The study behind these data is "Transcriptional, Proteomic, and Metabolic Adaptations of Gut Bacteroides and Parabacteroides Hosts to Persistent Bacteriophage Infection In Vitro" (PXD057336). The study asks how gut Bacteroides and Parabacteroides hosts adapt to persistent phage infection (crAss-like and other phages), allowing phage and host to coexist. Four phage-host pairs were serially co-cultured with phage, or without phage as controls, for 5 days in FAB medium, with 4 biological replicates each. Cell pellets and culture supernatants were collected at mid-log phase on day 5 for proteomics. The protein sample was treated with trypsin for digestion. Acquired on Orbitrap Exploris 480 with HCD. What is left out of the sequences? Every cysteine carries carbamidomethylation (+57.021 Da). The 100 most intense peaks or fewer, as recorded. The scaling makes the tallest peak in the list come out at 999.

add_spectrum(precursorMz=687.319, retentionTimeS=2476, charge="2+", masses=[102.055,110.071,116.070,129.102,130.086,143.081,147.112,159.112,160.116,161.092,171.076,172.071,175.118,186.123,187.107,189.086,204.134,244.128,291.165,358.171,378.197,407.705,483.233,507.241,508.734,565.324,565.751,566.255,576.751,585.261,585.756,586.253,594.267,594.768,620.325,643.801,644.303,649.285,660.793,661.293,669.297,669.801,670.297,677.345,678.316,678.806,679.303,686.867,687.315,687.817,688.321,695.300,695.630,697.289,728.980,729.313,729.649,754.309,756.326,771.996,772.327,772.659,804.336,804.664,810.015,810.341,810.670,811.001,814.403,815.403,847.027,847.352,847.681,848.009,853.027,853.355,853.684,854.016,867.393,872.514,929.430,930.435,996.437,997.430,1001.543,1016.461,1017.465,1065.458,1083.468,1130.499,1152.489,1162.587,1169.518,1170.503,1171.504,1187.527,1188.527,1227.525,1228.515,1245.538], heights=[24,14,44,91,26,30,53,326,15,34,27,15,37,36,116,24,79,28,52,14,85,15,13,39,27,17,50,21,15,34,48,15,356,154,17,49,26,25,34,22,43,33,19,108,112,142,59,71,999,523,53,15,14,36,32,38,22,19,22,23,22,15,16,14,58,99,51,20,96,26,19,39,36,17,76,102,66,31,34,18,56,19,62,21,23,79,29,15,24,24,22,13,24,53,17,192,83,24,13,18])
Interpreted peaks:
* 147.112 = y1+
* 204.134 = y2+
* 291.165 = y3+
* 378.197 = y4+
* 507.241 = y5+
* 620.325 = y6+
* 677.345 = y7+
* 814.403 = y8+
* 407.705 = y8++
* 929.430 = y9+
* 1016.461 = y10+
* 508.734 = y10++
* 1130.499 = y11+
* 565.751 = y11++
* 1187.527 = y12+
* 594.267 = y12++
* 643.801 = y13++
* 187.107 = b2+
* 244.128 = b3+
* 358.171 = b4+
* 697.289 = b7+
* 754.309 = b8+
* 867.393 = b9+
* 996.437 = b10+
* 1083.468 = b11+
* 1170.503 = b12+
* 585.756 = b12++
* 1227.525 = b13+
* 129.102 = y1-H2O+
* 130.086 = y1-NH3+
* 186.123 = y2-H2O+
* 1169.518 = y12-H2O+
* 585.261 = y12-H2O++
* 1065.458 = b11-H2O+
* 1152.489 = b12-H2O+
* 576.751 = b12-H2O++
* 159.112 = a2+
* 669.297 = a7+
* 678.316 = parent-H2O++
* 678.806 = parent-NH3++
* 687.315 = parent++
* 172.071 = internal-GN
* 102.055 = imm(E)
* 110.071 = imm(H)
* 160.116 = a2+ 13C
* 566.255 = y11++ 13C
* 586.253 = b12++ 13C
* 594.768 = y12++ 13C
* 644.303 = y13++ 13C
* 670.297 = a7+ 13C
* 679.303 = parent-NH3++ 13C
* 687.817 = parent++ 13C
* 688.321 = parent++ 13C2
* 815.403 = y8+ 13C
* 930.435 = y9+ 13C
* 1017.465 = y10+ 13C
* 1171.504 = b12+ 13C
* 1188.527 = y12+ 13C
Top hit: SVGNSDHGLESSGK
Match confidence: 99%
Formula: C54H88N18O24
Monoisotopic mass: 1372.6219 Da
Neutral mass: 1372.623 Da
Termini: one end was not made by the enzyme
Order not shown by the fragments: none